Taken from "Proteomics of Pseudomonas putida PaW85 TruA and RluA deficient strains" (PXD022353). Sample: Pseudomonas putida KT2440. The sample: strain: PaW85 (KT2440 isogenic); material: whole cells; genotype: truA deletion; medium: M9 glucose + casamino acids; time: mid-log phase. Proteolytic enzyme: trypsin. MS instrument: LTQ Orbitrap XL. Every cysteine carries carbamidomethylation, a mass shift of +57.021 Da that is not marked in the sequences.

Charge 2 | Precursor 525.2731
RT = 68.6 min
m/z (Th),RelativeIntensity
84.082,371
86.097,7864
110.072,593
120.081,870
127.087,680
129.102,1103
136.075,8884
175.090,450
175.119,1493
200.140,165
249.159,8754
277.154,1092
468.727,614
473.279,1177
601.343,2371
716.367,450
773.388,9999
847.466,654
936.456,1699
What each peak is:
86.097 → imm. L/I
136.075 → imm. Y
175.119 → y1
249.159 → a2
277.154 → b2
468.727 → y8++
473.279 → y4
601.343 → y5
716.367 → y6
773.388 → y7
936.456 → y8
Proposed sequence: LYGDQGLQR
Probability correct: 99%
Other possibilities: n/a
Mods: none; Elemental formula: C45H72N14O15; Precursor mass error: +1.4 ppm; Intensity explained: 90%; Bond coverage: 6 of 8; Protein: tRNA threonylcarbamoyladenosine dehydratase (tcdA, Q88MP3); Protein positions: 16-24; Measured neutral mass: 1048.532 Da